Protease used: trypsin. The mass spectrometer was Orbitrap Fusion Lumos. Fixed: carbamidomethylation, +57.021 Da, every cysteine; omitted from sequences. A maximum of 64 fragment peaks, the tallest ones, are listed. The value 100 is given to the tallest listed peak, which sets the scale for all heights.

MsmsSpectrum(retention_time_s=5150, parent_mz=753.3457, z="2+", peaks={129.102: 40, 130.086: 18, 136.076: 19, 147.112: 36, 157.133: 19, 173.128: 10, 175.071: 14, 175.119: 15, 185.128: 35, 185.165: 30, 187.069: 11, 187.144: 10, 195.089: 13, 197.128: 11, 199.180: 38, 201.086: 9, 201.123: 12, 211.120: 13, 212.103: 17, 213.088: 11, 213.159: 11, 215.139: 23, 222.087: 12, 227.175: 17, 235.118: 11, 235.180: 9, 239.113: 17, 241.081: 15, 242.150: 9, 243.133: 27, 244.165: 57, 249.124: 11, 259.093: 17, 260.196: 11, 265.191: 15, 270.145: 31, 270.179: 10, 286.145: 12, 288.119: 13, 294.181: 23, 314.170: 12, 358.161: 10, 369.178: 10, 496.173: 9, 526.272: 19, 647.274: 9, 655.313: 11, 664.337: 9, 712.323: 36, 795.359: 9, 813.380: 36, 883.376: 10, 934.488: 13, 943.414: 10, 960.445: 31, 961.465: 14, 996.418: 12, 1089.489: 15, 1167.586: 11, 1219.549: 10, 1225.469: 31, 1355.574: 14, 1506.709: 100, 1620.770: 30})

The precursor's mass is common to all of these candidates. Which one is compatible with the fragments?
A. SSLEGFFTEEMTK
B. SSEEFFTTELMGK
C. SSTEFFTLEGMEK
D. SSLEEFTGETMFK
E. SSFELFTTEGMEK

Which one? D, SSLEEFTGETMFK. For the b and y ions, the match counts are 3 for A, 2 for B, 2 for C, 8 for D and 3 for E.

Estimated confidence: confident, 99%
Annotated peaks: y1-H2O at 129.102, y1-NH3 at 130.086, y1 at 147.112, b2 at 175.071, b3-H2O at 270.145, internal TGE at 288.119, y2 at 294.181, y4 at 526.272, y5 at 655.313, y7-H2O at 795.359, y7 at 813.380, y8-NH3 at 943.414, y8 at 960.445, y9 at 1089.489